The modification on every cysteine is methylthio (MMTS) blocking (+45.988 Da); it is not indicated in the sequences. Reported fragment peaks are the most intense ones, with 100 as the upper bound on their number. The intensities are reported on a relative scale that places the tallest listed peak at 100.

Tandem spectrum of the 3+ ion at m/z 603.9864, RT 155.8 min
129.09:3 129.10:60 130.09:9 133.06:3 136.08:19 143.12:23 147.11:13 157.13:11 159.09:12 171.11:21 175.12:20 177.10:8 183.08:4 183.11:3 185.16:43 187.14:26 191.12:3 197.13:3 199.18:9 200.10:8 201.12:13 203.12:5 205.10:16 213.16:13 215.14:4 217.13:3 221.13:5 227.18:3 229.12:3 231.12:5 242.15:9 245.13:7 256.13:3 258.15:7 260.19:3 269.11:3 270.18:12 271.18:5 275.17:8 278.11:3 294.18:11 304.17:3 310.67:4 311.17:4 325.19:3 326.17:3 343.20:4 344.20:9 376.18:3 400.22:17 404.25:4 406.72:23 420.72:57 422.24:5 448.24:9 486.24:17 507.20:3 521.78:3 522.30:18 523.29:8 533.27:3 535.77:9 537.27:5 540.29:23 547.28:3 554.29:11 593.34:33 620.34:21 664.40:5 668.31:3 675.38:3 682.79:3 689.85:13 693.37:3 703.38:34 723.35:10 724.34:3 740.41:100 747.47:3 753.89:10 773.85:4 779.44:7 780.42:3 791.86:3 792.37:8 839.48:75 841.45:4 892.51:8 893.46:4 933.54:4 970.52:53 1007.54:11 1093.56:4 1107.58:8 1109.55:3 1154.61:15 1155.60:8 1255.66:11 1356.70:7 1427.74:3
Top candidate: FGVKN(+0.98)GVHMVFASFIR
Assignment confidence: high, 99%
Alternatives: nothing close
Modifications: deamidation on N5
Formula: C85H128N22O20S
Calculated mass: 1808.9396 Da
Backbone bonds with an ion: 11 of 15
From protein: Pyruvate kinase 1 (CDC19, P00549)
Position in protein: 201-216
Organism: Saccharomyces cerevisiae
Measured neutral mass: 1808.937 Da
Residues whose order the peaks leave open: F1-G2, G6-V7, S13-I15
Identified fragments:
175.12 y1
177.10 a2
203.12 int(MV-CO)
205.10 b2
231.12 int(MV)
269.11 int(HM)
271.18 y2-NH3
304.17 b3
343.20 int(VKN(+0.98))
400.22 int(GVKN(+0.98))
420.72 b8(2+)
486.24 b9(2+)
522.30 y4
535.77 b10(2+)
547.28 b5
554.29 y9(2+)
593.34 y5
675.38 a7
689.85 y12(2+)
703.38 b7
740.41 y6
753.89 y13(2+)
839.48 y7
970.52 y8
1107.58 y9

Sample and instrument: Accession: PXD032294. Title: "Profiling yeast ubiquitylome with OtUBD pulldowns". The material is from Saccharomyces cerevisiae. Conditions of this sample: material: whole cell lysate, affinity pulldown eluate; medium: YPD; time: mid-exponential phase. Cleavage enzyme: trypsin. The experiment used Q Exactive as its mass spectrometer.